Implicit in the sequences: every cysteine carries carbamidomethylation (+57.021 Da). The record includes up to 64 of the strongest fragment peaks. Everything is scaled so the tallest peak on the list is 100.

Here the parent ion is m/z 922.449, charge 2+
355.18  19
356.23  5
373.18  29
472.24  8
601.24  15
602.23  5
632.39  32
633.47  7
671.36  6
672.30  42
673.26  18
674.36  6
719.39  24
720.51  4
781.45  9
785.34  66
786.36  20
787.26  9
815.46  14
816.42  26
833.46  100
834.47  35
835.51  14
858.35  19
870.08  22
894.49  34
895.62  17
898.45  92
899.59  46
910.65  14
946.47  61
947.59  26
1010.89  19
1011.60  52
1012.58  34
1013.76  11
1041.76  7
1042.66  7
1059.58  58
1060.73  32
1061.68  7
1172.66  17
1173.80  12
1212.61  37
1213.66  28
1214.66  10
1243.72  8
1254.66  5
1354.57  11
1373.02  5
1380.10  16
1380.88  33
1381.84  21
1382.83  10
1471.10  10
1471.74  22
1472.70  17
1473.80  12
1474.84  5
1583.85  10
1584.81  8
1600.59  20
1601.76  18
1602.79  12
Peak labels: y3 at 373.18; y6 at 785.34; y11 at 1254.66; y14 at 1583.85; b7 at 816.42; b10 at 1059.58; b13 at 1471.74; y3-H2O at 355.18; y6 M+1 at 786.36; b10 M+1 at 1060.73; b13 M+1 at 1472.70; y14 M+1 at 1584.81
Proposed peptides: {"(+42.01)-MSLTDLLTAAM(+15.99)QHPEK": 0.85}
Chemical formula: C78H130N20O27S2 | Theoretical neutral mass: 1842.8856 Da | Bond coverage: 5 of 15 | Protein: Focadhesin (Focad, A2AKG8) | Location: 1595-1610 | Protein's organism: Mus musculus | Residues whose order the peaks leave open: M1-S2, L3-D5, T8-A10, M11-H13, P14-K16

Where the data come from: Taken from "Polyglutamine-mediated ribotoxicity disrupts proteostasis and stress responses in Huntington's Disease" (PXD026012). The study covers Homo sapiens and Mus musculus. The sample: method: CID, ion trap MS/MS peak list (MaxQuant). The proteins had been digested by trypsin. Low-resolution MS/MS; allow 0.5 m/z on fragment masses.